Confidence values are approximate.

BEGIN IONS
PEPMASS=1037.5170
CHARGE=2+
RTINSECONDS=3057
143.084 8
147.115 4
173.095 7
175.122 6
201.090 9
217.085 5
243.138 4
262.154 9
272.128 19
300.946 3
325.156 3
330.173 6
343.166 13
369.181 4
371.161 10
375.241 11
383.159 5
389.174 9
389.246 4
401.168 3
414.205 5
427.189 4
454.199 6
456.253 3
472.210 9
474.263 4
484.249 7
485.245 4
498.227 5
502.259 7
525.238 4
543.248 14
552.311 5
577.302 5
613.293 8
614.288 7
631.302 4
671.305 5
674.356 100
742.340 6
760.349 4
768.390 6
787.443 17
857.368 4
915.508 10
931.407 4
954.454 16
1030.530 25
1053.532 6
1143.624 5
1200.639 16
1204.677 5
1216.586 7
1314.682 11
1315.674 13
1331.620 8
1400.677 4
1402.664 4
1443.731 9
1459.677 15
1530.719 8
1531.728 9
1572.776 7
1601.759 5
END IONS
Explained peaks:
mz,ion
175.122,y1
262.154,y2
375.241,y3
577.302,y5
674.356,y6
787.443,y7
915.508,y8
1030.530,y9
1143.624,y10
1200.639,y11
1314.682,y12
1443.731,y13
1572.776,y14
173.095,b2
389.174,b4
502.259,b5
631.302,b6
760.349,b7
931.407,b9
1400.677,b13
371.161,b4-H2O
484.249,b5-H2O
613.293,b6-H2O
742.340,b7-H2O
857.368,b8-NH3
474.263,a5
217.085,internal-SE
243.138,internal-EL
330.173,internal-SEL
414.205,internal-ENGI
1315.674,y12 isotope
Interpretation: TASELEENGIDQLPSDLSR [99%]
Modifications: none
Calculated monoisotopic mass: 2072.9862 Da
Precursor error: +16.0 ppm
Intensity explained: 60%
Backbone bonds with an ion: 15 of 18
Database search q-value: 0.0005
Protein match: Glutamine synthetase (glnA, A0A1D2LWE1)
Organism: Brochothrix thermosphacta
Observed mass: 2073.019 Da

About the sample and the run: Sample details: material: bacterial cells; medium: meat simulation medium; time: exponential growth phase. The enzyme used for digestion was trypsin. Acquisition details: instrument Q Exactive HF-X, fragmentation HCD.